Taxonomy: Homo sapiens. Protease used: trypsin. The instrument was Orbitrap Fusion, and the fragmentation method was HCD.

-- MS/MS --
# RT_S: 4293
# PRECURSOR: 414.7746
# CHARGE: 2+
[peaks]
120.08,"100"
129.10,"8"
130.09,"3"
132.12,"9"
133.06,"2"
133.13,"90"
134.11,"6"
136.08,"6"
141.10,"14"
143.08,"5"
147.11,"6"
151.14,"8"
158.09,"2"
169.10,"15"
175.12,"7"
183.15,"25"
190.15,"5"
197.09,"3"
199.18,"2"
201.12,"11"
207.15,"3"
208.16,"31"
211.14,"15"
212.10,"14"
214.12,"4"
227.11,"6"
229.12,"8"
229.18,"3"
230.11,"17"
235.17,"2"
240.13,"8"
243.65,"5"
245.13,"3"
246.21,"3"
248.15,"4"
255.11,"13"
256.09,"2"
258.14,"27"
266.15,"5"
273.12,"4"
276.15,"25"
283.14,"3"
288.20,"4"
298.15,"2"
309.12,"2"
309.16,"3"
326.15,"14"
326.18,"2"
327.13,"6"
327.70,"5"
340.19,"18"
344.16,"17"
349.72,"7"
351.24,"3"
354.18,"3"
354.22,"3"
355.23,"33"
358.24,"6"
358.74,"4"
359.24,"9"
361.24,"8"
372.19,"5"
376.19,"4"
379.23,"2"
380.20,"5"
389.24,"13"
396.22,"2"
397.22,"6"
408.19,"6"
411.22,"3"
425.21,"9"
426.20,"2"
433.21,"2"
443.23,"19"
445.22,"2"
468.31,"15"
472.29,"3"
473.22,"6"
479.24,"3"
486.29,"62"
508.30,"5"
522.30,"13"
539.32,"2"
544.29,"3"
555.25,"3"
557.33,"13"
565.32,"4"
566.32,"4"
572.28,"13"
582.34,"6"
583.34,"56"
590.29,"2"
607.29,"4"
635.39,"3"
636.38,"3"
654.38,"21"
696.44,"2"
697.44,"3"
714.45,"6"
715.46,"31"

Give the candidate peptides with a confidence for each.
LK(+4)DLFGK(+4) - very strong, 99%

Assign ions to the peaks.
y1	151.14
y2	208.16
y3	355.23
y4	468.31
y5	583.34
y6	715.46
b2	246.21
b3	361.24
y1-H2O	133.13
y1-NH3	134.11
y2-H2O	190.15
y5-NH3	566.32
y6-H2O	697.44
y6-NH3^2	349.72
b2-NH3	229.18
DLF internal	376.19
DLFG internal	433.21
Imm-F	120.08

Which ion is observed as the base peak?
The peak at m/z 120.08 is the ion Imm-F, which here means the immonium ion of phenylalanine.

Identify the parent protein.
Polyadenylate-binding protein 1 (PABPC1, P11940), residues 207 to 213; it is shared, with other genes numbering 1.

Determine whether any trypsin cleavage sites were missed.
No missed cleavages.